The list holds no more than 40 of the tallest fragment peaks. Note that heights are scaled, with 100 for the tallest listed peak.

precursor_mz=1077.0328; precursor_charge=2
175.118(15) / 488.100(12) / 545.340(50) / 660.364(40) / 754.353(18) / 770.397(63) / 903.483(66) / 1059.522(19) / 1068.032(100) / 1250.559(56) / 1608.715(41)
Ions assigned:
ion	m/z
y1	175.118
y5	545.340
y6	660.364
y13++	770.397
y8	903.483
parent-H2O++	1068.032
b11	1250.559
b14	1608.715
What it could be:
- EAQLGDREVHDKDDLVASR: probable
Modified residues: none; Molecular formula: C88H145N29O34; Matched intensity: 90%; Protein: Transcription elongation factor (SPO3133, Q5LNS0); Location: 36-54; Protein's organism: Ruegeria pomeroyi; Residues whose order the peaks leave open: E1-D6, R7-D11, K12-D13, L15-S18

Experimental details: Species listed for the study: Alteromonas macleodii and Ruegeria pomeroyi DSS-3. Conditions of this sample: strain: DSS-3; material: cells; medium: acetate. Enzyme: trypsin. Analysis was carried out on Orbitrap Fusion.